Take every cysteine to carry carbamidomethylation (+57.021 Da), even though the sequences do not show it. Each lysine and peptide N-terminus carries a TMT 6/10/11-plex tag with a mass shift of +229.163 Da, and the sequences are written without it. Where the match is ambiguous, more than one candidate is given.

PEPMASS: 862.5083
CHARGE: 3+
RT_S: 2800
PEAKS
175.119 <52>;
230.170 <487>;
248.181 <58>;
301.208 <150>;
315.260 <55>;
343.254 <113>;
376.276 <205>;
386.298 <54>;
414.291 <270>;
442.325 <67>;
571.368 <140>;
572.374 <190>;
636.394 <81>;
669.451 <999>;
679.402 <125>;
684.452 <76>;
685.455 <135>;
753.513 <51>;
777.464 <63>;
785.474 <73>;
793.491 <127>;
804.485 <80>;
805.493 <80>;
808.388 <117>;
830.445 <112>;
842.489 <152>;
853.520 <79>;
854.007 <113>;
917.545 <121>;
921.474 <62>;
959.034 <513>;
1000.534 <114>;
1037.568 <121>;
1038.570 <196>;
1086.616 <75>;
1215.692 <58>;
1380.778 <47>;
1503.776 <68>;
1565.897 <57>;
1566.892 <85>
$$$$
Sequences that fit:
1. ALPVSGMDKPVFTDPPVK (prob. 0.90)
Modified residues: only the fixed ones; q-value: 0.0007; Species: Rattus norvegicus; Peptide ends: one end was not made by the enzyme; Order not shown by the fragments: P3-D8, P10-V11, F12-D14, P15-V17
Peaks accounted for: {"intact tag": 230.17, "b1": 301.21, "y1": 376.28, "a2": 386.30, "b2": 414.29, "y4": 669.45, "b9^2+": 679.40, "b11^2+": 777.46, "y10^2+": 793.49, "b12-17^2+": 842.49, "b14^2+": 959.03, "b8": 1000.53, "y16^2+": 1086.62}

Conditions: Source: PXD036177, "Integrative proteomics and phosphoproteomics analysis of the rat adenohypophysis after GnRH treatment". Sample from Rattus norvegicus. The sample: material: adenohypophysis; multiplexed conditions: negative control and GnRH (gonadorelin) treated. The digesting enzyme was trypsin. Tandem mass spectra were obtained on Q Exactive HF by means of HCD fragmentation.